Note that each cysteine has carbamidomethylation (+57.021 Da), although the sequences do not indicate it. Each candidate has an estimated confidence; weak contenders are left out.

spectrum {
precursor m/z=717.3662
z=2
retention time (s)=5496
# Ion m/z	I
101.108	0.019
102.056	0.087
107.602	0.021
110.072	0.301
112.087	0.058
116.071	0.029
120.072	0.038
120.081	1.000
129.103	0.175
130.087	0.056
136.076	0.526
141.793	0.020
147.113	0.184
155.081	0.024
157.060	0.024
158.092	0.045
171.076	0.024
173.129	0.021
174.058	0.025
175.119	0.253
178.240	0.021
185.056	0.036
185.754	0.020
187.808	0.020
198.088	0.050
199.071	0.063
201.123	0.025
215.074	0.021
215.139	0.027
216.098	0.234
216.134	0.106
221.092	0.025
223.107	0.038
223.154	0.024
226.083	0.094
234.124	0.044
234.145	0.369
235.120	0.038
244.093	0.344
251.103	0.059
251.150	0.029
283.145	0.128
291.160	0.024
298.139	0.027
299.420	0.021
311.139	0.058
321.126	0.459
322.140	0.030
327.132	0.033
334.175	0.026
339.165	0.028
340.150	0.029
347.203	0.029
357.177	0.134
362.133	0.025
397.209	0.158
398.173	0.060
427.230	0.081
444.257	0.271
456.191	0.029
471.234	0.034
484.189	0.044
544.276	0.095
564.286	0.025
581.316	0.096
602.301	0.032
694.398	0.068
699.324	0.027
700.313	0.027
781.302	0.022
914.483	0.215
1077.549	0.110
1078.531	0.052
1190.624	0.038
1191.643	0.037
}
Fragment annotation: y1 at 175.119, y3 at 347.203, y4 at 444.257, y5 at 581.316, y6 at 694.398, y8 at 914.483, y9 at 1077.549, y10 at 1190.624, b2 at 244.093, b3 at 357.177, y1-17 at 158.092, y4-17 at 427.230, y5-17 at 564.286, b2-18 at 226.083, b3-18 at 339.165, b3-17 at 340.150, a2 at 216.098, int(YG) at 221.092, int(LH-28) at 223.154, int(HP) at 235.120, int(LH) at 251.150, int(LYG) at 334.175, int(GYLH) at 471.234, Imm-E at 102.056, Imm-H at 110.072, Imm-R-17 at 112.087, Imm-Y at 136.076
Plausible peptides:
* NELYGYLHPATR | confident
Modified residues: none | Chemical formula: C65H96N18O19 | Calculated mass: 1432.7099 Da | Precursor mass error: +5.5 ppm | Measured neutral mass: 1432.718 Da

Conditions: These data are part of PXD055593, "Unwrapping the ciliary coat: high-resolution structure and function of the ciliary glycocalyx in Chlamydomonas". Sampled organism(s): Chlamydomonas reinhardtii. Recorded for this sample: strain: M32; genotype: wild type; material: isolated cilia. Cleavage enzyme: trypsin. Instrument: Q Exactive HF (fragmentation by HCD).